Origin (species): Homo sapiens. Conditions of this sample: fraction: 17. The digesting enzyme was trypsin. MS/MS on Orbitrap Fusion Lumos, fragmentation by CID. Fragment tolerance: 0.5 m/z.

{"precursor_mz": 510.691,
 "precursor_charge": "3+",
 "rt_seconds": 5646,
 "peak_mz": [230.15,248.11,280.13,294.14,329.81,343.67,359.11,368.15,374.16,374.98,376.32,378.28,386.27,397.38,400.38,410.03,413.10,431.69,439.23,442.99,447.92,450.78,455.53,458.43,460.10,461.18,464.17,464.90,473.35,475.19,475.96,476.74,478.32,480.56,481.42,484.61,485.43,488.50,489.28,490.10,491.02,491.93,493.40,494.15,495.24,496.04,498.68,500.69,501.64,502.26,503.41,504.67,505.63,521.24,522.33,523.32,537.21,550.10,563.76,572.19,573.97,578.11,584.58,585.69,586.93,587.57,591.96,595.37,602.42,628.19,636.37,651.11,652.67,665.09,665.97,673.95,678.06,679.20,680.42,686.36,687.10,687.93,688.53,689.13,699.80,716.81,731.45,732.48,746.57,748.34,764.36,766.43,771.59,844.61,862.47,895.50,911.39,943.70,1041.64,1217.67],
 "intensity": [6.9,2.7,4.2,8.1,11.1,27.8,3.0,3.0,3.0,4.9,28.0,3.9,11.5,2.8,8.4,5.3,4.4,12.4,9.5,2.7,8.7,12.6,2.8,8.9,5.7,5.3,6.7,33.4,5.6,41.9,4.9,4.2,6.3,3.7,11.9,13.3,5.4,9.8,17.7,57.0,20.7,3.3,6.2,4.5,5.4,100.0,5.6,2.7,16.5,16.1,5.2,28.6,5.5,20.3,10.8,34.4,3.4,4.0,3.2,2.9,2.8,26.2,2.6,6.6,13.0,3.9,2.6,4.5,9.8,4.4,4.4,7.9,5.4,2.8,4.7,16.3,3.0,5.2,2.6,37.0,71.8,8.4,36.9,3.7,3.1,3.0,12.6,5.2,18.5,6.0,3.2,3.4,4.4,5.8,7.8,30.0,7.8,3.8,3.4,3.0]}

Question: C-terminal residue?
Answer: Lysine, i.e. K.

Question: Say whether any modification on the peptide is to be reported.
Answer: Yes, as follows: a TMT 6/10/11-plex tag on the N-terminus, a TMT 6/10/11-plex tag on K1 and a TMT 6/10/11-plex tag on K7.

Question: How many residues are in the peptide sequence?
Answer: It contains 7 residues.

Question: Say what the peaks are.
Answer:
ion	m/z
b1++	294.14
b2++	343.67
y1	376.32
b3++	400.38
b4++	464.90
y2	489.28
parent-H2O+++	504.67
b5++	521.24
b6++	578.11
y3	602.42
b2	686.36
y4	731.45
y4 isotope	732.48
a3	771.59
y5	844.61
y6	943.70
b5	1041.64

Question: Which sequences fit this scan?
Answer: [TMT6plex]-K[TMT6plex]VLELLK[TMT6plex]
How sure: 99%